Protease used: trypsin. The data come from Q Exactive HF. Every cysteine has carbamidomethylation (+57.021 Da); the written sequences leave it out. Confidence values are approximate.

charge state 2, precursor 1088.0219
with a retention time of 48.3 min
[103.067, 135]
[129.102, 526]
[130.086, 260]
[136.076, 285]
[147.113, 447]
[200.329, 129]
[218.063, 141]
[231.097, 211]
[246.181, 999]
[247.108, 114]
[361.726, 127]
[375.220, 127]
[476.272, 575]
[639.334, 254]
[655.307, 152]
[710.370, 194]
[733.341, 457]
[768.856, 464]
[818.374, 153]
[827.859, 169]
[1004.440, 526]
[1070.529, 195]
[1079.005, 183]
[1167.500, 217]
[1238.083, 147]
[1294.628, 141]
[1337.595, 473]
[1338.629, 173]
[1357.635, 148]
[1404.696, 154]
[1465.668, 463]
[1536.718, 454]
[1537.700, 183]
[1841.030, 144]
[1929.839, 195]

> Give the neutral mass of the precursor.
The calculation (m/z − 1.00728) × 2 returns 2174.029 Da.

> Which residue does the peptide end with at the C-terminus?
Lysine, written K.

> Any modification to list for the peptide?
No reportable modification.

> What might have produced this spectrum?
MSGSGRELGEYGLQAYTEVK 99%

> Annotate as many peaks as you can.
- y_2, 246.181
- y_4, 476.272
- y_1-H2O, 129.102
- b_10, 1004.440
- b_13, 1337.595
- b_15^2, 768.856
- b_14, 1465.668
- b_14^2, 733.341
- b_15, 1536.718
- y_1, 147.113
- Y immonium, 136.076
- y_1-NH3, 130.086
- y_5, 639.334
- b_11, 1167.500
- TE internal, 231.097
- b_18, 1929.839
- y_6, 710.370
- precursor-H2O^2, 1079.005
- b_8, 818.374
- y_3, 375.220

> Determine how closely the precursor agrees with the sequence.
Theoretical m/z = 1088.0230, thus error = -1.0 ppm.